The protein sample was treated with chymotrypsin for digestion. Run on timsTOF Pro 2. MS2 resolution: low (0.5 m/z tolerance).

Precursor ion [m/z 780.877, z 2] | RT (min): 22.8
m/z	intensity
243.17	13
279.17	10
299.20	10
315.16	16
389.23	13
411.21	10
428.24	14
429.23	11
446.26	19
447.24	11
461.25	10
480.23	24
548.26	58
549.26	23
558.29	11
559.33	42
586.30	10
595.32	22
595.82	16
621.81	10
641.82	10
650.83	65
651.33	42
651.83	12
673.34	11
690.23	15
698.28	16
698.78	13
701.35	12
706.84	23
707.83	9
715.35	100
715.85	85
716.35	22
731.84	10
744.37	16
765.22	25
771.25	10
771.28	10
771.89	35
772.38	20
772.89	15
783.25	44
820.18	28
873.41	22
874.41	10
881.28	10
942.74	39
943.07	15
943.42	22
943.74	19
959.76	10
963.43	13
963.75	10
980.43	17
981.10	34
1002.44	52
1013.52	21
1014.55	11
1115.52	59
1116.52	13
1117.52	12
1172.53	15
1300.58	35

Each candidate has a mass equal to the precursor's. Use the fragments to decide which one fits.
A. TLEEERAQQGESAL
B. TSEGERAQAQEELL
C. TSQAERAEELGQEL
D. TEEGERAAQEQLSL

Which one? C, TSQAERAEELGQEL. The b and y ions that match come to 4 for A, 1 for B, 14 for C and 2 for D.

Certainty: secure, 99%
Fragment ions: 715.35 b_13²⁺, 650.83 b_12²⁺, 1115.52 b_10, 1002.44 b_9, 559.33 y_5, 771.89 prec-H2O²⁺, 1300.58 b_12, 873.41 b_8, 446.26 y_4, 744.37 b_7, 1172.53 b_11, 428.24 y_4-H2O, 1116.52 b_10+i, 243.17 y_2-H2O, 389.23 y_3, 558.29 b_10²⁺, 673.34 b_6, 299.20 b_3-H2O, 874.41 b_8+i